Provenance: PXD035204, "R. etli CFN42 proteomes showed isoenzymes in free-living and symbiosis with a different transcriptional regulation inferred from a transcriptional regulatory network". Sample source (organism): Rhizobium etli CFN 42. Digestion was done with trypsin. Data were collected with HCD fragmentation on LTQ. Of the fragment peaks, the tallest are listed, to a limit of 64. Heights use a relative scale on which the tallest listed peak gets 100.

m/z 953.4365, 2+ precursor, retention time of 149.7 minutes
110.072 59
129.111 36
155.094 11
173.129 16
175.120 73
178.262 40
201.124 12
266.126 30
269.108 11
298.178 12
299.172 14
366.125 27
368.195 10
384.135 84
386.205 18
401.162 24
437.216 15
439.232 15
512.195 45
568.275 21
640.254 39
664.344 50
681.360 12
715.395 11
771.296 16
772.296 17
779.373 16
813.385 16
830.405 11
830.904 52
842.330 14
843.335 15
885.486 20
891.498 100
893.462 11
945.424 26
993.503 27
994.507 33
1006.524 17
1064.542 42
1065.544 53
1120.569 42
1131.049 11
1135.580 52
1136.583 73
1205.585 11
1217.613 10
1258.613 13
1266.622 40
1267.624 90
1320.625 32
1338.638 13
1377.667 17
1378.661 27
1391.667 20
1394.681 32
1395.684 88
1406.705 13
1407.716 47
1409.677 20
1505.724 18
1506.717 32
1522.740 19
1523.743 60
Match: DMHQQMAATLDQVFDR, probability 99%
Precursor error: +3.9 ppm | Share of listed intensity explained: 41% | Bonds covered: 11 of 15 | Precursor neutral mass: 1904.858 Da | Residues the ladder does not order: D1-M2, T9-L10, Q12-V13, F14-D15
What each peak is:
110.072 59 immonium H
129.111 36 ?
155.094 11 ?
173.129 16 ?
175.120 73 y1
178.262 40 ?
201.124 12 ?
266.126 30 ?
269.108 11 ?
298.178 12 ?
299.172 14 ?
366.125 27 b3-H2O
368.195 10 ?
384.135 84 b3
386.205 18 ?
401.162 24 ?
437.216 15 y3
439.232 15 ?
512.195 45 b4
568.275 21 ?
640.254 39 b5
664.344 50 y5
681.360 12 ?
715.395 11 ?
771.296 16 b6
772.296 17 ?
779.373 16 y6
813.385 16 ?
830.405 11 y14++
830.904 52 ?
842.330 14 b7
843.335 15 ?
885.486 20 ?
891.498 100 ?
893.462 11 ?
945.424 26 ?
993.503 27 y8
994.507 33 y8 iso1
1006.524 17 ?
1064.542 42 y9
1065.544 53 y9 iso1
1120.569 42 ?
1131.049 11 ?
1135.580 52 y10
1136.583 73 ?
1205.585 11 ?
1217.613 10 ?
1258.613 13 ?
1266.622 40 y11
1267.624 90 ?
1320.625 32 ?
1338.638 13 ?
1377.667 17 ?
1378.661 27 ?
1391.667 20 ?
1394.681 32 y12
1395.684 88 ?
1406.705 13 ?
1407.716 47 ?
1409.677 20 ?
1505.724 18 y13-NH3
1506.717 32 y13-NH3 iso1
1522.740 19 y13
1523.743 60 ?